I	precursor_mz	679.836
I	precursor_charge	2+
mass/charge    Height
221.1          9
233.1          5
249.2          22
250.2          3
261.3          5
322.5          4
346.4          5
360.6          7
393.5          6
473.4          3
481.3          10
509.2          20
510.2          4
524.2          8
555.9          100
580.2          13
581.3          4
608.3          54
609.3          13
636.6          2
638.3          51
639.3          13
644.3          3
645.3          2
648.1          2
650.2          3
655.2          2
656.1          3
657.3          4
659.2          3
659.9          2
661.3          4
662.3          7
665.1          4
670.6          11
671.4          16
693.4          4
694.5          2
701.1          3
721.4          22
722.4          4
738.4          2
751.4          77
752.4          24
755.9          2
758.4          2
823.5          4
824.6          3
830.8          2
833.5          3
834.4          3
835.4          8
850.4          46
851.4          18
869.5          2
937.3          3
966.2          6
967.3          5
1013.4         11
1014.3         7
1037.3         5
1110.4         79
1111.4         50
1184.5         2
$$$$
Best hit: (pyro)-QHPYVINMAFR [secure]
Modified residues: cyclisation to pyroglutamate on the N-terminus
Formula: C63H91N17O15S
Matched intensity: 83%
Backbone bonds with an ion: 7 of 10
Source protein: Bifunctional purine biosynthesis protein ATIC (BEMITA_LOCUS14135, A0A9P0APQ9)
Position in protein: 470-480
Species: Bemisia tabaci
Residues whose order the peaks leave open: Q1-H2, M8-F10
Annotation: {"a2": 221.1, "b2": 249.2, "a4": 481.3, "b4": 509.2, "b4 isotope": 510.2, "y4": 524.2, "y9 2+": 555.9, "a5": 580.2, "b5": 608.3, "b5 isotope": 609.3, "y5": 638.3, "y5 isotope": 639.3, "precursor-H2O 2+": 670.6, "a6": 693.4, "b6": 721.4, "b6 isotope": 722.4, "y6": 751.4, "y6 isotope": 752.4, "y7-NH3": 833.5, "b7": 835.4, "y7": 850.4, "y7 isotope": 851.4, "y8": 1013.4, "y8 isotope": 1014.3, "y9": 1110.4, "y9 isotope": 1111.4, "b10": 1184.5}

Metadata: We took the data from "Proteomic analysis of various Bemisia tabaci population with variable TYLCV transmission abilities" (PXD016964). The material is from Bemisia tabaci. Proteolytic enzyme: trypsin. The instrument used was LTQ Orbitrap Velos. The fragment scans are low resolution (about ±0.5 m/z).